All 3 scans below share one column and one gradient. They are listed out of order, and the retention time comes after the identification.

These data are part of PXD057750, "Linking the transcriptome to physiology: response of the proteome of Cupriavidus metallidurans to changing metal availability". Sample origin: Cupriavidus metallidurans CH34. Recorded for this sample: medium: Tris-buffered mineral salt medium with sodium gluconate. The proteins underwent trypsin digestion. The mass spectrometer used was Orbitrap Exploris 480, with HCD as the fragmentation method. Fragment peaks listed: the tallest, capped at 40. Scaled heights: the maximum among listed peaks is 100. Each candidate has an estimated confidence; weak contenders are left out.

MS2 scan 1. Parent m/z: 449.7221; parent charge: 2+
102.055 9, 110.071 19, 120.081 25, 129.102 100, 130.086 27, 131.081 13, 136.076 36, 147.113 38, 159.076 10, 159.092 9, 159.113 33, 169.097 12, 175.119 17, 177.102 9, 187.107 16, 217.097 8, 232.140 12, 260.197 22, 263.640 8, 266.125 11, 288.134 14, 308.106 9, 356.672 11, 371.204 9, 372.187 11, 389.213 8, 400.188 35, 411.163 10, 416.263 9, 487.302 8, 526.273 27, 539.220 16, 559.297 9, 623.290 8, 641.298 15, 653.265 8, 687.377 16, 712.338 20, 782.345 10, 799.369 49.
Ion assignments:
ion	m/z
y1-H2O	129.102
y7	799.369
y1	147.113
y7^2+	400.188
a2	159.113
y4	526.273
y1-NH3	130.086
y6	712.338
imm. H	110.071
b2	187.107
y5	641.298
SA-CO internal	131.081
b2-H2O	169.097
y6^2+	356.672
HQ internal	266.125
y3-NH3	372.187
SADH internal	411.163
y7-NH3	782.345
SA internal	159.076
y3-H2O	371.204
y5-H2O	623.290
y3	389.213
y4^2+	263.640
Possible peptides:
* VSADHQNK (0.99)
Recorded at 50.3 min

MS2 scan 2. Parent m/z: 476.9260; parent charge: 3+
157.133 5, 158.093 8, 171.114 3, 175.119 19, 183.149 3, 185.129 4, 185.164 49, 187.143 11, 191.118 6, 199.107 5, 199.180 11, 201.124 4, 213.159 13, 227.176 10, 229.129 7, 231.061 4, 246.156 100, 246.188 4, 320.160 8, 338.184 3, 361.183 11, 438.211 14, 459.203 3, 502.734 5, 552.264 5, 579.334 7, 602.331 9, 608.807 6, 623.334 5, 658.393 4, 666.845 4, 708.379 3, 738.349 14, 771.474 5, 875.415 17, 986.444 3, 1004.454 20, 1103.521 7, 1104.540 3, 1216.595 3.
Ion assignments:
ion	m/z
a2	185.164
y8	1004.454
y7	875.415
y6	738.349
y7^2+	438.211
b2	213.159
y3	320.160
y9	1103.521
y10^2+	608.807
y5	623.334
y9^2+	552.264
y8^2+	502.734
y8-H2O	986.444
y10	1216.595
Possible peptides:
* VILVEHDRFPGF (0.99)
Recorded at 95.2 min

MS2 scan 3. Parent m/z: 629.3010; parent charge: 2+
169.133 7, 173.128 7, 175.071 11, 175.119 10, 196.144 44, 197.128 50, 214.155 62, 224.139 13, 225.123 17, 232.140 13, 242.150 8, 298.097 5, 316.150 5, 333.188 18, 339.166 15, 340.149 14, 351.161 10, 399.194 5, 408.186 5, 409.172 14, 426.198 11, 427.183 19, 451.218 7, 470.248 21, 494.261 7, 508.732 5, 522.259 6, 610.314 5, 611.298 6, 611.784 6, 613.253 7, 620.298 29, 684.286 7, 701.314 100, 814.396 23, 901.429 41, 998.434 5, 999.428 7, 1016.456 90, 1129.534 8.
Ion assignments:
ion	m/z
y6	701.314
y9	1016.456
a2	214.155
y8	901.429
parent-H2O^2+	620.298
y7	814.396
y4	470.248
b4-NH3	427.183
y3	333.188
b2-NH3	225.123
b3-H2O	339.166
b3-NH3	340.149
b2-H2O	224.139
y2	232.140
b4-H2O	426.198
y1	175.119
y6^2+	351.161
b2	242.150
y10	1129.534
y9-NH3	999.428
y8^2+	451.218
y5-NH3	613.253
y6-NH3	684.286
b6-NH3	611.298
IDS internal	316.150
b6-H2O	610.314
y9^2+	508.732
C[+57.0215]H internal	298.097
Possible peptides:
* QIDSIAC[+57.0215]HTGR (0.99)
Recorded at 37.2 min